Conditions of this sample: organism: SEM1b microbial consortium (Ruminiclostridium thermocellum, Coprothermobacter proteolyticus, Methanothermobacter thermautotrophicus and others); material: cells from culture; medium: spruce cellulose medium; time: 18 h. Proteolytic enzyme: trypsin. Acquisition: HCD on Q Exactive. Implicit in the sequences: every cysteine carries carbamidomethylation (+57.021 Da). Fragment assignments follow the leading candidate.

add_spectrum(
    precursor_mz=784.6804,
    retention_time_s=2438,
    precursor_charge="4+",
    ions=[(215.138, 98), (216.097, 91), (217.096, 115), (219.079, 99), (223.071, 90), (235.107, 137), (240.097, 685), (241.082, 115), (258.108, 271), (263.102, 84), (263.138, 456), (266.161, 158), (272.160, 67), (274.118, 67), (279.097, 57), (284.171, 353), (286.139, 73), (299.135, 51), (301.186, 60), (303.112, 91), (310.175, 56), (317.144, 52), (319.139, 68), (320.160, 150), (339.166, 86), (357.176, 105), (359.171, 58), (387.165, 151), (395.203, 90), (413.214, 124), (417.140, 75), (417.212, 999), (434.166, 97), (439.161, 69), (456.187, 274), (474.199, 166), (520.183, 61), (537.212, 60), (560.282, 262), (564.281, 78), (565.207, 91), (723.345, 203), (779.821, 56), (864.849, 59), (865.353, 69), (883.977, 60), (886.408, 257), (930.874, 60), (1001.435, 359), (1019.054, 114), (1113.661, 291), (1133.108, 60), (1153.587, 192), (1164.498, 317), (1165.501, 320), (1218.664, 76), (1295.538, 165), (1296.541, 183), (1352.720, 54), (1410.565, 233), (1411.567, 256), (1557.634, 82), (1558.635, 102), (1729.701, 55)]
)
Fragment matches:
- 310.175: y2
- 1153.587: y10
- 1352.720: y12
- 1019.054: y19^2
- 1133.108: y21^2
- 272.160: b3
Best candidate: SAITNTLGIDLGTLNTVVAKPAGDKFDIYK
Confidence: low
Precursor neutral mass: 3134.692 Da